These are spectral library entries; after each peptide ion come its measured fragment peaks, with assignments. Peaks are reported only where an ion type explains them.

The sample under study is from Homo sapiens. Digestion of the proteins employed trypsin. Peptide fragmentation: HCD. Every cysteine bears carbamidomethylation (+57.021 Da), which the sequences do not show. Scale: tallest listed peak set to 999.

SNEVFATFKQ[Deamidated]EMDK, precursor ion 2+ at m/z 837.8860
BEGIN PEAKS
120.081;95 <imm. F>
129.102;155 <y1-H2O>
130.086;81 <y1-NH3>
147.112;163 <y1>
185.056;107 <b2-NH3>
201.123;90 <int. EV-CO>
202.082;542 <b2>
229.118;63 <int. EV>
233.095;31 <int. EM-CO>
244.093;38 <int. NE>
247.074;23 <int. MD>
261.090;24 <int. EM>
262.139;149 <y2>
276.170;32 <int. FK>
303.132;23 <a3>
314.097;180 <b3-NH3>
331.124;999 <b3>
343.161;26 <int. NEV>
387.187;24 <int. KQ[Deamidated]E>
393.180;93 <y3>
402.199;65 <a4>
412.183;23 <b4-H2O>
413.166;136 <b4-NH3>
430.192;235 <b4>
506.262;22 <int. TFKQ[Deamidated]>
522.223;105 <y4>
577.265;27 <b5>
623.295;142 <y10 2+>
631.273;21 <b6-NH3>
648.299;24 <b6>
651.265;95 <y5>
672.831;149 <y11 2+>
728.339;21 <y12-H2O 2+>
737.350;94 <y12 2+>
828.882;34 <precursor-H2O 2+>
926.428;233 <y7>
1027.470;284 <y8>
1098.512;450 <y9>
1227.576;82 <y10-H2O>
1245.580;654 <y10>
1282.601;29 <b11>
1344.648;131 <y11>
END PEAKS
Confidence: 0.99